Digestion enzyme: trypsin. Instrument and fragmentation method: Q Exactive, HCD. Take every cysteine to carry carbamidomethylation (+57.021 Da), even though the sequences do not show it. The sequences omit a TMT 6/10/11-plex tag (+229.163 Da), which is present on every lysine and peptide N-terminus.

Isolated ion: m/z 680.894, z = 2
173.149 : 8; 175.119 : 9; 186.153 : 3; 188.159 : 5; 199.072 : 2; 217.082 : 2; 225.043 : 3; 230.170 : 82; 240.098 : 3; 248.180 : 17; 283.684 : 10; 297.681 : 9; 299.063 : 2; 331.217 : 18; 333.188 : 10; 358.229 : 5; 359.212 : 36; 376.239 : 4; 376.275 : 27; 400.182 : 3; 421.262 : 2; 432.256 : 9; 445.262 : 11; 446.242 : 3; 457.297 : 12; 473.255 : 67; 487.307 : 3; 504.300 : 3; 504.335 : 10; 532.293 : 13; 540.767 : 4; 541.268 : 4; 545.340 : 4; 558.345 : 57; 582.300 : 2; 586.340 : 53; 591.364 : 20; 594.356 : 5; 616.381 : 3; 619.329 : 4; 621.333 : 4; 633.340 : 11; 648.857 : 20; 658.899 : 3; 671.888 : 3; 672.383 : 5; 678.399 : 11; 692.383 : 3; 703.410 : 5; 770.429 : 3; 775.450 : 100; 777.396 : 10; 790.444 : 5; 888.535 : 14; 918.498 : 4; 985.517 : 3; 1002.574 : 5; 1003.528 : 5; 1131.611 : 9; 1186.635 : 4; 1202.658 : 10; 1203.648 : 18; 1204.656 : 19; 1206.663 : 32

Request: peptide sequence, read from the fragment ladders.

Precursor (2+) at m/z 680.894: neutral mass 1359.773 Da.

Starting from water plus a proton (19.018), the y series reads from the C-terminus:
y1 376.275: +357.257 = K(+229.16)
y2 504.335: +128.060 = Q
y3 591.364: +87.029 = S
y4 678.399: +87.035 = S
y5 775.450: +97.051 = P
y6 888.535: +113.085 = L/I
y7 1002.574: +114.039 = N
Difference between MH+ and the last y ion: 358.21 = E with the terminal +229.16

b ions, from the N-terminus, starting at a proton (1.007):
b1 359.212: +358.205 = E with the terminal +229.16
b2 473.255: +114.043 = N
b3 586.340: +113.085 = L/I
b5 770.429: +184.089 = a gap, perhaps P + S
b7 985.517: +215.088 = a gap, perhaps N + T, or Q + S
MH+ - H2O - last b ion: 357.25 = K(+229.16)

The sequence assigned to this spectrum is ENLPSSQK, and its computed mass is 1359.776 Da. The steps do not tell L from I, so the letters chosen there are not shown by the ladders.

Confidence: near certain, 99%
Fragment ions:
ion	m/z
tag ion	230.170
a1	331.217
b1	359.212
y1	376.275
internal PSSQ	400.182
a2	445.262
b2	473.255
y2-NH3	487.307
y2	504.335
a3	558.345
b3	586.340
y3	591.364
prec-H2O++	671.888
prec-NH3++	672.383
y4	678.399
b5	770.429
y5	775.450
y6	888.535
b7	985.517
y7	1002.574